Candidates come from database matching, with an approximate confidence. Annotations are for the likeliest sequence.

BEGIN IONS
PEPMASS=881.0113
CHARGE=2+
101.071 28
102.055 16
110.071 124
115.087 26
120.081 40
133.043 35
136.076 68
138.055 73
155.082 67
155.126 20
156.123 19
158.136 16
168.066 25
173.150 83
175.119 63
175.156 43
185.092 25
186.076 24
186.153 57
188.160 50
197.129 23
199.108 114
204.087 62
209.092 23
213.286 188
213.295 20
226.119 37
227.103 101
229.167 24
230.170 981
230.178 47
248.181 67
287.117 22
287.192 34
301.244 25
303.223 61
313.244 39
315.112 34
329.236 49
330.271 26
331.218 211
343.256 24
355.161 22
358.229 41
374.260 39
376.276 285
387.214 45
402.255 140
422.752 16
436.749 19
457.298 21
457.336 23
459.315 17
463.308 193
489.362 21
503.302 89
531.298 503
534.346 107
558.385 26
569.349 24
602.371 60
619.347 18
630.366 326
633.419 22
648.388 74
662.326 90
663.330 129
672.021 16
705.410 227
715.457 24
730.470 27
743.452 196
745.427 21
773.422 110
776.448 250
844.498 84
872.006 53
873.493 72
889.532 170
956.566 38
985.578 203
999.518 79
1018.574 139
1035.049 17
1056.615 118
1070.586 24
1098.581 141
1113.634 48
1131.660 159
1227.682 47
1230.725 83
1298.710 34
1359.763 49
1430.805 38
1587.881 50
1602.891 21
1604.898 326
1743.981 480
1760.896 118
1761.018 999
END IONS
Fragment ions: 1761.02: p, 230.17: tag ion, 630.37: b4, 776.45: y4, 331.22: b1, 985.58: b7, 743.45: b5, 889.53: y5, 1131.66: y7, 1018.57: y6, 175.12: y1, 303.22: a1, 602.37: a4, 872.01: p-H2O++, 1430.81: y10, 715.46: a5, 102.06: imm E
Sequence: [TMT6plex]-TGLELEIEDK[TMT6plex]R 99%
Molecular formula: C71[13C]8H135N17[15N]2O25 | Backbone bonds with an ion: 6 of 10 | Protein match: Anoctamin-5 (ANO5, Q75V66) | Residues: 111-121 | Protein's organism: Homo sapiens | Neutral mass: 1760.008 Da | Order not shown by the fragments: G2-E4, E8-K10

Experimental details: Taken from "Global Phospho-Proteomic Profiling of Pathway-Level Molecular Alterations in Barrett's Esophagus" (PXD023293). The biological material was derived from Homo sapiens. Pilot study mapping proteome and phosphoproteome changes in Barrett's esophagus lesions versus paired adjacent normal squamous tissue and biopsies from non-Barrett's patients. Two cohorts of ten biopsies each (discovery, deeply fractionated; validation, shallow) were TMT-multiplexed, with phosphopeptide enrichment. Conditions of this sample: material: esophageal biopsy; multiplexed: Barrett's esophagus, paired adjacent normal and non-Barrett's control biopsies. Enzyme: trypsin. The data come from Q Exactive HF-X. Peaks come from MaxQuant's processed lists, in which most multiply charged fragments are given as 1+.